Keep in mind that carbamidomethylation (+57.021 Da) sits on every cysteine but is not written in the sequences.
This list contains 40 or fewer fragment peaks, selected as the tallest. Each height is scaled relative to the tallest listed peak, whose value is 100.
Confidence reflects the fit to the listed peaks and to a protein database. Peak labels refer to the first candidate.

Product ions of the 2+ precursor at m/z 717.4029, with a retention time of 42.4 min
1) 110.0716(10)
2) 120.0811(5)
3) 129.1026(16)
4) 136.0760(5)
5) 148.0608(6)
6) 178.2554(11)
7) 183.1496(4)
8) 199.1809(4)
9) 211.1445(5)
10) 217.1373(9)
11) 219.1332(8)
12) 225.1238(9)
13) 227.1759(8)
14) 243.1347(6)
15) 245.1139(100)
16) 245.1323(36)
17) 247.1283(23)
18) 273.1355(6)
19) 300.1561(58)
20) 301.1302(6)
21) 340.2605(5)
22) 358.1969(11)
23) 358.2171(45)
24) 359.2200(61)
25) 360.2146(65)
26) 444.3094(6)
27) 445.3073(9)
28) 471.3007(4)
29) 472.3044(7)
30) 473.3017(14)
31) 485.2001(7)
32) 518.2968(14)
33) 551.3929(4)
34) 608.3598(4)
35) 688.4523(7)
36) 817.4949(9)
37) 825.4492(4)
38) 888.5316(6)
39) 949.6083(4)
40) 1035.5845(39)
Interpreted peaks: 110.0716 [imm H] | 148.0608 [y1] | 225.1238 [b2-H2O] | 243.1347 [b2] | 300.1561 [b3] | 485.2001 [y4] | 518.2968 [y9^2] | 551.3929 [internal PIKVL] | 608.3598 [b11^2] | 688.4523 [internal PIKVLH] | 825.4492 [y7] | 949.6083 [b9] | 1035.5845 [y9]
Ranked matches:
1. (+42.01)-SIGVPIKVLHEAE [very strong]
Modifications: acetylation on the N-terminus
Calculated monoisotopic mass: 1432.7926 Da
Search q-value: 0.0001
Protein: Small nuclear ribonucleoprotein Sm D3 (SNRPD3, P62318)
Location: 2-14
Observed mass: 1432.791 Da
Order not fixed by the main ion series: S1-I2, P5-I6, K7-L9, H10-E11

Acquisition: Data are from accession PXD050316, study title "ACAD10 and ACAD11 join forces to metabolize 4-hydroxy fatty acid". The biological material was derived from Homo sapiens. Sample conditions: material: cell lysate affinity pull-down; extract: anti-HA pull-down. Enzyme used for proteolysis: Glu-C. MS2 spectra: HCD, acquired on Orbitrap Fusion Lumos.